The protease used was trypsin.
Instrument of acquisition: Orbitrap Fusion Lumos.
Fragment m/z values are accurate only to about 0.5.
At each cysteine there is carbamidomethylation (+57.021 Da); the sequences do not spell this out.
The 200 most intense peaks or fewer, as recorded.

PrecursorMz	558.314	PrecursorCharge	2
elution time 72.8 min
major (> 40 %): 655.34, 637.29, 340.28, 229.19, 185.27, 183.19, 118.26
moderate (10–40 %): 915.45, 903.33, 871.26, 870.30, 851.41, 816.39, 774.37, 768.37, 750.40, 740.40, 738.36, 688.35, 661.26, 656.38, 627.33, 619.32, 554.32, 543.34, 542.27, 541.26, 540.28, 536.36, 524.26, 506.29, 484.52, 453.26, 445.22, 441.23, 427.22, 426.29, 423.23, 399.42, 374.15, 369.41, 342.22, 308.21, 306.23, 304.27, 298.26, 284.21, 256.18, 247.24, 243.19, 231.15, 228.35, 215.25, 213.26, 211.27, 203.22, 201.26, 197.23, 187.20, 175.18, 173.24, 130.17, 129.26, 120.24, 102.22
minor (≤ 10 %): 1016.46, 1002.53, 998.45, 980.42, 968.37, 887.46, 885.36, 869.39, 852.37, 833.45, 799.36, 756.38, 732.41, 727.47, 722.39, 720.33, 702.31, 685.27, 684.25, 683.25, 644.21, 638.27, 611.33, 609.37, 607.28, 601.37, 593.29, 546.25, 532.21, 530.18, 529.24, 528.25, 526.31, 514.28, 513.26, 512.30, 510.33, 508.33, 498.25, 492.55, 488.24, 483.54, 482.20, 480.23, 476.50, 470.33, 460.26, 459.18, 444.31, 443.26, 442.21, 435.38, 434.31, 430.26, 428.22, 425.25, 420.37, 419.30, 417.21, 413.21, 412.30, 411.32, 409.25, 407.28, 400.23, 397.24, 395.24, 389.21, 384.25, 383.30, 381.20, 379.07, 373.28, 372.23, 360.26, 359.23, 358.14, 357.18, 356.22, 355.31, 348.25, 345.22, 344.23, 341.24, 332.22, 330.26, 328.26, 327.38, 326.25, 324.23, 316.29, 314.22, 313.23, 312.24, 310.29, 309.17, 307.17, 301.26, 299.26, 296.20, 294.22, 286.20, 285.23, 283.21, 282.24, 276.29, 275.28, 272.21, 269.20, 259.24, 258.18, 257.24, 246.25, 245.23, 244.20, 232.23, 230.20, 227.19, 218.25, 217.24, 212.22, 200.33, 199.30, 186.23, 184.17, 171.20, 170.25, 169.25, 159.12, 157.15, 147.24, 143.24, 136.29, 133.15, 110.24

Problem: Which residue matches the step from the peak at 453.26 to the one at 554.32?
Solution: Observed 101.06, residue mass 101.05, matched to threonine (T).

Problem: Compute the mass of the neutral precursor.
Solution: Subtract 1.00728 from the m/z and multiply the result by 2: 1114.613 Da.

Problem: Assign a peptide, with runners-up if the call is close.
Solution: LPLETTLTEV
Confidence: near certain, 99%

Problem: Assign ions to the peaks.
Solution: 118.26: y1; 183.19: a2; 655.34: b6; 211.27: b2; 453.26: b4; 554.32: b5; 536.36: b5-H2O; 306.23: b3-H2O; 750.40: b7-H2O; 247.24: y2; 656.38: b6 M+1; 768.37: b7; 324.23: b3; 348.25: y3

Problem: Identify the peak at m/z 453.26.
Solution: Peak m/z 453.26 -> b4: the first 4 residues (LPLE), charge 1+.

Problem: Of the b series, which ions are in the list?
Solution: b2, b3, b4, b5, b6 and b7.